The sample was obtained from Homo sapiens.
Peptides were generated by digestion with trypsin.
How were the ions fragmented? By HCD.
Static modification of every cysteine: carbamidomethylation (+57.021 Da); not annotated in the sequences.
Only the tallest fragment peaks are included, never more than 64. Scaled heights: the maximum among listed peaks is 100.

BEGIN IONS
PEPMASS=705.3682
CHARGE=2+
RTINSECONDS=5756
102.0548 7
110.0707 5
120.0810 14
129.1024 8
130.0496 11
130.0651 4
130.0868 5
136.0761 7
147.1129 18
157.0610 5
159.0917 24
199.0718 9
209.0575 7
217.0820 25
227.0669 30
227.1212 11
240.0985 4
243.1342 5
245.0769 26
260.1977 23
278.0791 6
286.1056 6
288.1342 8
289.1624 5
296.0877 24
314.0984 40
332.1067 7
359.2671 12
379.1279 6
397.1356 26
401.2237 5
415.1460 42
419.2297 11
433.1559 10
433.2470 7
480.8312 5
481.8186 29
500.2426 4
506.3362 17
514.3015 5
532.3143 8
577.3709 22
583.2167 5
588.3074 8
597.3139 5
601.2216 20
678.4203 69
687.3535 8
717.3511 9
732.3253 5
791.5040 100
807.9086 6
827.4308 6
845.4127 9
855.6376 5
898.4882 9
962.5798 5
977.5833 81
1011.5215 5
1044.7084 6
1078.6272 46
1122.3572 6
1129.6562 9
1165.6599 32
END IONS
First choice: (ac)-DSSTWLTAFVLK, 99%
Bonds covered: 10 of 11; Protein match: Complement C4-A (C4A, P0C0L4); Location: 1073-1084; Observed mass: 1408.722 Da; Order not fixed by the main ion series: D1-S2
Marked peaks: 120.0810 [imm F], 129.1024 [y1-H2O], 130.0496 [a1], 130.0868 [y1-NH3], 147.1129 [y1], 159.0917 [imm W], 217.0820 [a2], 227.0669 [b2-H2O], 245.0769 [b2], 260.1977 [y2], 288.1342 [internal TW], 314.0984 [b3-H2O], 332.1067 [b3], 359.2671 [y3], 415.1460 [b4-H2O], 419.2297 [internal TAFV], 433.1559 [b4], 433.2470 [internal LTAF], 506.3362 [y4], 577.3709 [y5], 601.2216 [b5-H2O], 678.4203 [y6], 732.3253 [b6], 791.5040 [y7], 977.5833 [y8], 1078.6272 [y9], 1165.6599 [y10]